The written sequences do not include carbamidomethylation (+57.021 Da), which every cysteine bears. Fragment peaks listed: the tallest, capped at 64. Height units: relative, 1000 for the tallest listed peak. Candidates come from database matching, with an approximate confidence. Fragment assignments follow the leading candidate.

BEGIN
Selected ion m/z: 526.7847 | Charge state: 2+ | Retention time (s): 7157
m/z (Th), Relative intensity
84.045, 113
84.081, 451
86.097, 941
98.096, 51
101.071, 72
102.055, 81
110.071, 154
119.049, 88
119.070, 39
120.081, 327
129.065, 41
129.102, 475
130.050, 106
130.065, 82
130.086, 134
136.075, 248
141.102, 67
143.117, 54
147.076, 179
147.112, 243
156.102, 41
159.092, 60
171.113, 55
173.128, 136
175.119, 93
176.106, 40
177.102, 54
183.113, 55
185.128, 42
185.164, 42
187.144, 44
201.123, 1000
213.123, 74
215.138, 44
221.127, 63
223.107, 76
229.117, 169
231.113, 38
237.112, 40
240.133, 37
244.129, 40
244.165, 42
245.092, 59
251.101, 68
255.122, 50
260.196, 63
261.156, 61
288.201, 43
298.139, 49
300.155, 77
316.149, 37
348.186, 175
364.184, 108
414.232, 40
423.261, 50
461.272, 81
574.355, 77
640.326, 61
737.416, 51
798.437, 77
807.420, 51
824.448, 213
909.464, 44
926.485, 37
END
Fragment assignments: 201.123 -> a2, 86.097 -> L/I immonium, 129.102 -> y1-H2O, 84.081 -> K-NH3 immonium, 136.075 -> Y immonium, 147.112 -> y1, 824.448 -> y7, 348.186 -> y3, 229.117 -> b2, 130.086 -> y1-NH3, 364.184 -> int. ISY, 461.272 -> y4, 574.355 -> y5, 223.107 -> int. SY-CO, 251.101 -> int. SY, 261.156 -> y2, 807.420 -> y7-NH3, 737.416 -> y6, 298.139 -> b3-H2O, 244.129 -> y2-NH3, 316.149 -> b3
Best candidate: DISYLISNK
P(correct): 99%
Lower-ranked matches: none close
Mods: none
Chemical formula: C47H77N11O16
Monoisotopic mass: 1051.5550 Da
Cleavages seen: 7 of 8
Species: Homo sapiens
Neutral mass: 1051.555 Da

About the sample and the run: Sample source (organism): Homo sapiens. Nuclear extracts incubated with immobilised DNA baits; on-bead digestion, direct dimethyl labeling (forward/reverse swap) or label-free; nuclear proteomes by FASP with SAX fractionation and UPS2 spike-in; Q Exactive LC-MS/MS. Recorded for this sample: strain: K562; treatment: none (nuclear proteome); extract: nuclear extract, FASP digest; method: label-free, SAX fractionation; fraction: SAX pH 8. The digesting enzyme was trypsin. Note that fragmentation was by HCD.